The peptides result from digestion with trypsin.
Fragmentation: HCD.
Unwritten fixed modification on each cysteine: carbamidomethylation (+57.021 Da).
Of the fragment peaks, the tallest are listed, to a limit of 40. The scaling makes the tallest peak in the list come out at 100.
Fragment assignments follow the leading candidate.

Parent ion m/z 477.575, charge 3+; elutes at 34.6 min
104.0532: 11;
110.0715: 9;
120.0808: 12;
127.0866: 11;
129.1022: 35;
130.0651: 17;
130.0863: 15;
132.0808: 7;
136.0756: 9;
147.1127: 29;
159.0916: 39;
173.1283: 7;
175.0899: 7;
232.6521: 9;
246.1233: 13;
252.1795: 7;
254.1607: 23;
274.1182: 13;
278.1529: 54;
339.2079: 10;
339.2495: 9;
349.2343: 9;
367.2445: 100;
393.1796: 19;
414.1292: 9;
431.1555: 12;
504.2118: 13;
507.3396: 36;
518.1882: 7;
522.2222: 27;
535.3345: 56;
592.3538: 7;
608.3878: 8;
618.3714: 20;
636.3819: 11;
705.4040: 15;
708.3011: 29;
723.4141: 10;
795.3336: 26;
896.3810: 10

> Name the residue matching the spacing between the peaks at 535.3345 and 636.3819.
Observed difference: 101.0474. Matching residue: threonine (T). Residue mass: 101.0477.

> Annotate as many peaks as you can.
b3 (367.2445); b5 (535.3345); y2 (278.1529); imm W (159.0916); a5 (507.3396); y1-H2O (129.1022); y5 (708.3011); y1 (147.1127); y4 (522.2222); y6 (795.3336); b2 (254.1607); b6-H2O (618.3714); y3 (393.1796); y1-NH3 (130.0863); b7-H2O (705.4040); int. SW (274.1182); y4-H2O (504.2118); int. SW-CO (246.1233); int. WED (431.1555); imm M (104.0532); b6 (636.3819); y7 (896.3810); b7 (723.4141); b3-H2O (349.2343); b4(2+) (232.6521); a3 (339.2495); a6 (608.3878); int. SWED (518.1882)

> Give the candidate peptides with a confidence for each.
RPLPATSWEDMK (confidence 0.99)

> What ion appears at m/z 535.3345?
The peak at m/z 535.3345 is assigned to b5, which represents the first 5 residues (RPLPA), charge 1+.

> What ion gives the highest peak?
m/z 367.2445 corresponds to b3, i.e. the first 3 residues (RPL), charge 1+.

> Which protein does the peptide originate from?
Zinc finger CCHC domain-containing protein 9 (ZCCHC9, Q8N567), residues 14 to 25.